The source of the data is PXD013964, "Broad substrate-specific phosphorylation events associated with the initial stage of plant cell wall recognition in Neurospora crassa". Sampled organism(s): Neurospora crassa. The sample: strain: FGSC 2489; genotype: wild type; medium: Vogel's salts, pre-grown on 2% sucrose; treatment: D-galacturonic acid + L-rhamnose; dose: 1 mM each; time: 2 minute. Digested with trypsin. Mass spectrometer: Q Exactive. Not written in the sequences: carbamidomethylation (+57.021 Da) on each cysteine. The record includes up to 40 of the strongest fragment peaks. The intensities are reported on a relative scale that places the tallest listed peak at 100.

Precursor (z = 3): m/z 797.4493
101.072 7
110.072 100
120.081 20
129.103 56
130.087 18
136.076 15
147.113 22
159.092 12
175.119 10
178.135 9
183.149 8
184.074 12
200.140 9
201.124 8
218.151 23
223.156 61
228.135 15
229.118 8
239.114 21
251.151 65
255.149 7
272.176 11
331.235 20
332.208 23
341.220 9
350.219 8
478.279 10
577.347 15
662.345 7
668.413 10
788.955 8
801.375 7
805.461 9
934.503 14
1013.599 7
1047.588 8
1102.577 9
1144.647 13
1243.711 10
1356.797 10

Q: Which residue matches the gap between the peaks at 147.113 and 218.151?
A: The residue matching the gap of 71.038 is alanine (A), residue mass 71.037.

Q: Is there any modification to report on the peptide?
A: No, none to report.

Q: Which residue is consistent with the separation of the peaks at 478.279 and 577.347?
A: The distance between the peaks is 99.068, which fits the residue mass of valine (V), 99.068.

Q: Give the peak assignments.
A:
y1 147.113
y2 218.151
y3 331.235
y10 1102.577
b2 251.151
b3 350.219
b5 478.279
b6 577.347
b8 805.461
b9 934.503
b10 1047.588
y1-H2O 129.103
y1-NH3 130.087
y2-H2O 200.140
y2-NH3 201.124
b3-H2O 332.208
a2 223.156
int(VGA) 228.135
int(LD) 229.118
int(LVGA) 341.220
Imm-Q 101.072
Imm-H 110.072

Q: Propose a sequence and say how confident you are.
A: HLVGAVLDELLKQDNSDLVLAK
Chance of being right: 99%

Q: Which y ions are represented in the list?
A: y1, y2, y3 and y10.